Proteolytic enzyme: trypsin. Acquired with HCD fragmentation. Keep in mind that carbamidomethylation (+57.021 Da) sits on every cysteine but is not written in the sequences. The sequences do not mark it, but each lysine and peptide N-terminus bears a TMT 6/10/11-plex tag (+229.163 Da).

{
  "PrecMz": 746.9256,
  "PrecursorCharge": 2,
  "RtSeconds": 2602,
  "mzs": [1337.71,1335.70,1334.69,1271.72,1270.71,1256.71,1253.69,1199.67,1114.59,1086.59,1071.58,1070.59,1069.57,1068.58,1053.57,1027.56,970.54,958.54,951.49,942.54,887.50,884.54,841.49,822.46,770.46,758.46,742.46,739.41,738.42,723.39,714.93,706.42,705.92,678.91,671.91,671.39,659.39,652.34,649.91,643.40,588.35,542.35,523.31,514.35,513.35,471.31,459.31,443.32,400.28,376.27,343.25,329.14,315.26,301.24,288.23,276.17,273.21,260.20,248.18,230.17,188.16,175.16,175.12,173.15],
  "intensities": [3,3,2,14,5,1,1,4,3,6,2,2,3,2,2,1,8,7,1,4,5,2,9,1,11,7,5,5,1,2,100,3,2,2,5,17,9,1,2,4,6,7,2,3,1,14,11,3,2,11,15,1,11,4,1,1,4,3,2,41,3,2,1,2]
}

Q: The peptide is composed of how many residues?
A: Residues: 9.

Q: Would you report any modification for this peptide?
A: Yes. Modification(s): oxidation on M8.

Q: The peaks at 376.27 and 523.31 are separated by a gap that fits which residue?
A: The spacing comes out at 147.04. That corresponds to methionine (M) with oxidation, residue mass 147.04.

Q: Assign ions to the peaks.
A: 376.27 y1 +K, 523.31 y2 +M(ox), 723.39 y4 +AE, 822.46 y5 +V, 951.49 y6 +E, 343.25 b1 +L, 471.31 b2 +Q, 542.35 b3 +A, 671.39 b4 +E, 770.46 b5 +V, 841.49 b6 +A, 970.54 b7 +E, 459.31 y2-CH4SO, 588.35 y3-CH4SO, 659.39 y4-CH4SO, 758.46 y5-CH4SO, 887.50 y6-CH4SO, 958.54 y7-CH4SO, 1086.59 y8-CH4SO, 1053.57 b8-CH4SO, 315.26 a1, 443.32 a2, 514.35 a3, 643.40 a4, 742.46 a5, 714.93 precursor-CH4SO^2, 738.42 precursor-NH3^2, 329.14 internal QAE, 230.17 cleaved tag

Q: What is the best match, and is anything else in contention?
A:
- LQAEVAEM(ox)K (secure, 99%)

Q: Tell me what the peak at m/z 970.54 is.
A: The signal at m/z 970.54 is annotated b7: the first 7 residues (LQAEVAE), charge 1+.

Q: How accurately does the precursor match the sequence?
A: That is an error of -0.4 ppm, since the calculated m/z is 746.9259.

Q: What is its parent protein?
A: Kinesin-like protein KIF21B (KIF21B, O75037, Homo sapiens), residues 748 to 756 (other genes whose proteins hold it: 1).